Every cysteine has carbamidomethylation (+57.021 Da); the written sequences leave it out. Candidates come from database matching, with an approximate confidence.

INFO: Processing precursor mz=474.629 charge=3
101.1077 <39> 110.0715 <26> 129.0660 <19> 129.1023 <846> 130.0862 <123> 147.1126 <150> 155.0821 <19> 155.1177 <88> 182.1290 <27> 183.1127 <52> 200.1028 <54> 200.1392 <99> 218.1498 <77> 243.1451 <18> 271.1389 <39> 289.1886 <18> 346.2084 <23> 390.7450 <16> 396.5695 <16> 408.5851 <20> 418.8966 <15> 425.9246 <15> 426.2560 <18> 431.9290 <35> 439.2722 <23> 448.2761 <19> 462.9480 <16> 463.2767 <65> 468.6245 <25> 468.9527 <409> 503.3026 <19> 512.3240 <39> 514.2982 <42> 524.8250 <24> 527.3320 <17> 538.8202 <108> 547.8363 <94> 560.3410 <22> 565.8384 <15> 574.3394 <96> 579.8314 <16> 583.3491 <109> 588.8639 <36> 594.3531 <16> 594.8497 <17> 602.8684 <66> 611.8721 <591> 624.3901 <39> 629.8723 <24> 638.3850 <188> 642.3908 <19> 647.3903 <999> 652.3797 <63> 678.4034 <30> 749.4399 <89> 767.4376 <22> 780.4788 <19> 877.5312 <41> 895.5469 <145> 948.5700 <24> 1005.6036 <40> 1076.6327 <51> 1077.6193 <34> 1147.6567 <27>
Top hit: KAGAAKPRKPAGAAK
P(correct): 99%
Elemental formula: C62H112N22O16
Calculated mass: 1420.8627 Da
Matched intensity: 76%
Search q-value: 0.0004
Protein match: Histone H1.3 (H1-3, P16402)
Residues: 123-137
Taxon: Homo sapiens
Observed mass: 1420.865 Da
Fragment matches:
647.3903	y_14++
129.1023	y_1-H2O+
611.8721	y_13++
468.9527	p-NH3+++
638.3850	b_14++
147.1126	y_1+
895.5469	y_9+
130.0862	y_1-NH3+
200.1392	b_2+
218.1498	y_2+
602.8684	b_13++
200.1028	int. AGA
183.1127	b_2-NH3+
514.2982	y_6+
271.1389	int. AGAA
101.1077	a_1+
512.3240	y_10++
431.9290	y_14+++
182.1290	b_2-H2O+
468.6245	p-H2O+++
629.8723	b_14-NH3++
346.2084	y_4+
780.4788	b_8+
129.0660	int. AG
448.2761	y_9++
642.3908	y_7+
289.1886	y_3+
594.8497	b_13-NH3++ M+1
527.3320	b_6+
594.3531	b_13-NH3++
390.7450	b_8++

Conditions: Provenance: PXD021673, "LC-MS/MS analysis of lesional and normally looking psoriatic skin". The specimen is from Homo sapiens. Protease: trypsin. Measured on Q Exactive (HCD).